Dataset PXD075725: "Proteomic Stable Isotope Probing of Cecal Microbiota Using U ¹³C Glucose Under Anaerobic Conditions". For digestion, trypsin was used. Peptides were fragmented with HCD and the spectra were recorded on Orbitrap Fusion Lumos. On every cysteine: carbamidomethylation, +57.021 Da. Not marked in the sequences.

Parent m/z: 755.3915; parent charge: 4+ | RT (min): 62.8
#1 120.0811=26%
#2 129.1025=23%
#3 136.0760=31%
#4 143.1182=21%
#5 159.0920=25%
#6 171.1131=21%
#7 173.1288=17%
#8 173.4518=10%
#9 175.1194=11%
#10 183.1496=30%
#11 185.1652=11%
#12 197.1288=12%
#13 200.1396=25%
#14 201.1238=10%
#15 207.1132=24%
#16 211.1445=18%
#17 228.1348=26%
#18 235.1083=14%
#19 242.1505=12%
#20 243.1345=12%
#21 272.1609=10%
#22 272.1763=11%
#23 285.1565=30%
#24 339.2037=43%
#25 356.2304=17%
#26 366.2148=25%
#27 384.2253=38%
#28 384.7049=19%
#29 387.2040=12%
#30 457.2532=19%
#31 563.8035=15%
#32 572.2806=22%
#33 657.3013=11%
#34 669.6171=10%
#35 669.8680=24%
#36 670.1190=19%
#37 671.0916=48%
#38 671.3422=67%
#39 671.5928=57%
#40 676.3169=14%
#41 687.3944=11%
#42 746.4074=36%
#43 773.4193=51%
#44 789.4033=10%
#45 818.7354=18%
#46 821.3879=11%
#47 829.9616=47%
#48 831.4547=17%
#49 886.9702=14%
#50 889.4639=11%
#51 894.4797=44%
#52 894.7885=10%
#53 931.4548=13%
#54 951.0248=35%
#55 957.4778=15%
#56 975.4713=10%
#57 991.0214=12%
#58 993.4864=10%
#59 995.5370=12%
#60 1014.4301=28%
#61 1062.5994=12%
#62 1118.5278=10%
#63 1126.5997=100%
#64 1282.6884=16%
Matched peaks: 120.0811 immonium F, 129.1025 y1-H2O, 143.1182 a2, 171.1131 b2, 272.1609 b3, 687.3944 y12²⁺, 773.4193 y14²⁺, 829.9616 y15²⁺, 894.4797 y16²⁺, 951.0248 y17²⁺
Ranking:
#1 VATGLTADCTQLEIGDFPLKAVEGKEQK - probable, 90%
Modifications: only the fixed ones; Elemental formula: C131H216N34O45S; Theoretical neutral mass: 3017.5380 Da; Precursor mass error: -0.4 ppm; Explained intensity: 20%; Measured neutral mass: 3017.537 Da; Order not fixed by the main ion series: V1-A2, G4-Q11, G15-D16, F17-K28
Looks chimeric with: QVGVPYIVVFM[+15.9949]NK (2+, m/z 755.41): 228.1348 b2, 285.1565 b3, 384.2253 b4, 1126.5997 y9, 1282.6884 y11